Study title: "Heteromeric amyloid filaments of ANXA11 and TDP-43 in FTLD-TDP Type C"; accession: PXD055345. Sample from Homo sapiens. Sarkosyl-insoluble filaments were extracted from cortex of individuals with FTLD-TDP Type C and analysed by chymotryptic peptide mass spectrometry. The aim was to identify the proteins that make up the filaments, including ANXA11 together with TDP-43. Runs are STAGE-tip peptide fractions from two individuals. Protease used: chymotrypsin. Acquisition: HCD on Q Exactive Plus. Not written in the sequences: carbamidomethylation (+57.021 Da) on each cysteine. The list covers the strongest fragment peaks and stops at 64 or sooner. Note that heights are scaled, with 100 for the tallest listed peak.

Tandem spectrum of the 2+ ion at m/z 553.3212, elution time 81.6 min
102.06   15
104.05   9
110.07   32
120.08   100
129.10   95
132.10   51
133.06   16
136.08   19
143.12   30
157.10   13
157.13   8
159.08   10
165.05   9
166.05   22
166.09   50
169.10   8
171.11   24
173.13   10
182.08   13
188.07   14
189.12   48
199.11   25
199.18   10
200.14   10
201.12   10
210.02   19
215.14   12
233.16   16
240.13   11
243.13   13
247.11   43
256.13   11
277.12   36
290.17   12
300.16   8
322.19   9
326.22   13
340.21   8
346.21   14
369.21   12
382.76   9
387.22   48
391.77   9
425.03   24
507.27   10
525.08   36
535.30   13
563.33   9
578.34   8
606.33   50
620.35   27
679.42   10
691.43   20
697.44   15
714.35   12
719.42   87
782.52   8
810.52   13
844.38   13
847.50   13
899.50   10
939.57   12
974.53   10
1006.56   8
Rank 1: VGGALHALPTGL (confidence 99%)
Elemental formula: C50H84N14O14; Theoretical neutral mass: 1104.6291 Da; Precursor error: -1.2 ppm; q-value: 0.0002; Source protein: Protoporphyrinogen oxidase (PPOX, P50336); Location: 101-112; Protein's organism: Homo sapiens
Peak labels: a_2 at 129.10; b_8 at 719.42; y_1 at 132.10; b_7 at 606.33; y_4 at 387.22; y_2 at 189.12; imm(H) at 110.07; y_2-18 at 171.11; a_8 at 691.43; b_6 at 535.30; b_2 at 157.10; y_3 at 290.17; y_4-18 at 369.21; internal PTG at 256.13; b_10-18 at 899.50; internal ALH at 322.19; a_7 at 578.34